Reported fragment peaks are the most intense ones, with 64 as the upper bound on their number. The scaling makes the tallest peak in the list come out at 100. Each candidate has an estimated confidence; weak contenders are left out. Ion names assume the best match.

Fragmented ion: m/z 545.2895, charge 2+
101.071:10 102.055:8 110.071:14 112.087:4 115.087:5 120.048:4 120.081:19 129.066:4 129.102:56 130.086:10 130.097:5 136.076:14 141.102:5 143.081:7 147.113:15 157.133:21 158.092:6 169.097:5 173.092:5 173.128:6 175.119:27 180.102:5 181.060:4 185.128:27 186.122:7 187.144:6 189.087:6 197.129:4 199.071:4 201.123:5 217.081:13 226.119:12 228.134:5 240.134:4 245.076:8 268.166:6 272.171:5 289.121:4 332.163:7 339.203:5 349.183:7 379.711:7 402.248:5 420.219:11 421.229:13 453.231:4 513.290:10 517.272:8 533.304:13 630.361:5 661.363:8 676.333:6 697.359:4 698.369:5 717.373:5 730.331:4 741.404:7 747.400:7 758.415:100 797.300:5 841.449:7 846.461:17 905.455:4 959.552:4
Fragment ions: 175.119 [y1 +R] | 349.183 [y3 +SS] | 420.219 [y4 +A] | 533.304 [y5 +L] | 661.363 [y6 +Q] | 758.415 [y7 +P] | 379.711 [y7++] | 905.455 [y8 +M(ox)] | 453.231 [y8++] | 185.128 [b2 +AL] | 332.163 [b3 +M(ox)] | 158.092 [y1-NH3] | 841.449 [y8-CH4SO] | 421.229 [y8-CH4SO++] | 268.166 [b3-CH4SO] | 157.133 [a2] | 513.290 [p-CH4SO++] | 339.203 [internal PQL] | 101.071 [Imm-Q] | 112.087 [Imm-R-NH3]
Peptide matches:
  ALM(ox)PQLASSR | 99%
Mass error: -0.4 ppm | Share of listed intensity explained: 45% | Backbone bonds with an ion: 7 of 9 | Protein: Cullin-associated NEDD8-dissociated protein 1 (Cand1, Q9VKY2) | Residues: 177-186 | Measured neutral mass: 1088.564 Da | Residues whose order the peaks leave open: A1-L2

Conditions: The sample derives from Drosophila melanogaster. Proteins were cut into peptides with trypsin. MS/MS on Q Exactive, fragmentation by HCD.